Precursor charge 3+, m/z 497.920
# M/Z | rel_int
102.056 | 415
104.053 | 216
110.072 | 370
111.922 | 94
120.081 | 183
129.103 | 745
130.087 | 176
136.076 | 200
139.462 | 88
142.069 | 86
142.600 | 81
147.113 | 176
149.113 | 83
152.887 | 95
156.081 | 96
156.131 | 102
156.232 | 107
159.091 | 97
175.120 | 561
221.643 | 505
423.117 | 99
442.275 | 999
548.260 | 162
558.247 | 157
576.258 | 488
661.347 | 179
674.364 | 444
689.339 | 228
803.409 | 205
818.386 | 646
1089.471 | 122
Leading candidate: SRMNSLEMTPAVR, probability 90%
Chemical formula: C60H106N20O20S2
Explained intensity: 63%
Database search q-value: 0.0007
Source protein: Heme oxygenase 1 (HMOX1, P09601)
Protein positions: 184-196
Observed mass: 1490.738 Da
Residues whose order the peaks leave open: S1-S5, M8-T9, P10-V12
Peak annotations:
442.275  y4
818.386  b7
175.120  y1
221.643  y4^2+
576.258  b5
674.364  y6
102.056  E immonium
689.339  b6
104.053  M immonium
803.409  y7
661.347  a6
548.260  a5
558.247  b5-H2O

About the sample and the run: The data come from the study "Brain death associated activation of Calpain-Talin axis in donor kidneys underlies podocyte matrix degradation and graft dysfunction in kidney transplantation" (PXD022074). Sample organism: Homo sapiens. Sample conditions: run type: fraction series; material: kidney cortex biopsy, pooled; fraction: gel slice 17. The proteins were cleaved with trypsin. Which instrument? Q Exactive HF.